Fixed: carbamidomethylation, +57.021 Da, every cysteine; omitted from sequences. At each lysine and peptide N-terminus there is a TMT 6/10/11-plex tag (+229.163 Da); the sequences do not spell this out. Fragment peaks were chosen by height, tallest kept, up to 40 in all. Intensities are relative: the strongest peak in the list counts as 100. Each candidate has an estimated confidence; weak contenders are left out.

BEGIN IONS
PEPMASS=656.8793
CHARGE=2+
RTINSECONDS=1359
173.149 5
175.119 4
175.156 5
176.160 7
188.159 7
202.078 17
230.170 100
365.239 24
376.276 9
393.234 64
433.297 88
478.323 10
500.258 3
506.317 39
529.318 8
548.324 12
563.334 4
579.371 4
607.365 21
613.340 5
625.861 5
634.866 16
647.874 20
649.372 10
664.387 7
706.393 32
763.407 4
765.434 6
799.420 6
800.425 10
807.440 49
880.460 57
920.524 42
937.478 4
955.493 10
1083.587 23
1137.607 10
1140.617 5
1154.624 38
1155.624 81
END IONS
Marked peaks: {"230.170": "tag ion", "365.239": "a1+", "376.276": "y1+", "393.234": "b1+", "433.297": "y2+", "478.323": "a2+", "506.317": "b2+", "548.324": "y3+", "579.371": "a3+", "607.365": "b3+", "647.874": "precursor-H2O++", "649.372": "y4+", "664.387": "b4+", "706.393": "y5+", "765.434": "b5+", "807.440": "y6+", "880.460": "b6+", "920.524": "y7+", "937.478": "b7+"}
Proposed peptide: YLTGTDGK
Conf.: very high, 99%
Calculated monoisotopic mass: 1311.7440 Da
Mass error: +0.0 ppm
Share of listed intensity explained: 69%
Bond coverage: 7 of 7
Observed mass: 1311.744 Da

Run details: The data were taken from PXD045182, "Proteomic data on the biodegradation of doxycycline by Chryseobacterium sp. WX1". Derived from Chryseobacterium sp. P567. The sample: strain: WX1; material: cells; time: 24 h; medium: doxycycline degradation medium. Digested with trypsin. These are HCD spectra acquired on Orbitrap Exploris 480.